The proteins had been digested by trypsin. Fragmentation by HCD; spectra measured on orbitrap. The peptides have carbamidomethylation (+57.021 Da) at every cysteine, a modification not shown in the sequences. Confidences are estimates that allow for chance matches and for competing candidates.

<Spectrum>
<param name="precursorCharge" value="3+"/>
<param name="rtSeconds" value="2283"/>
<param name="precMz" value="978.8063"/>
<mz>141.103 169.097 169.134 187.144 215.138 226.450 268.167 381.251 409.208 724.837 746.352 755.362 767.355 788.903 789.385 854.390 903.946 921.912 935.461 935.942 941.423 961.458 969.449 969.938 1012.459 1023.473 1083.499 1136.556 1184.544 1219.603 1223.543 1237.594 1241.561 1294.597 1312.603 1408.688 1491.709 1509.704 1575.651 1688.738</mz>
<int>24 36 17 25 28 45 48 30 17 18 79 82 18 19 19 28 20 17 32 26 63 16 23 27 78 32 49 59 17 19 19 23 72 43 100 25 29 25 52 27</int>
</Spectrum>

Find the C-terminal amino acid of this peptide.
Lysine, i.e. K.

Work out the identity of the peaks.
187.144 (a2+), 215.138 (b2+), 409.208 (y3+), 746.352 (b15-H2O++), 755.362 (b15++), 767.355 (y6+), 854.390 (y7+), 941.423 (y8+), 1012.459 (y9+), 1023.473 (b10+), 1083.499 (y10+), 1136.556 (b11+), 1184.544 (y11+), 1219.603 (b12-H2O+), 1223.543 (y12-H2O+), 1237.594 (b12+), 1241.561 (y12+), 1294.597 (y13-H2O+), 1312.603 (y13+), 1491.709 (b15-H2O+), 1509.704 (b15+)

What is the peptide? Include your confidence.
TLEAVADHGEITGNTIAGTAASSQETFDK (99%)

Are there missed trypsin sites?
Missed cleavages: none.

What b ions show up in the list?
b2, b10, b11, b12 and b15.

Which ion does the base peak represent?
The peak at m/z 1312.603 comes from y13+, that is, the last 13 residues (AGTAASSQETFDK), charge 1+.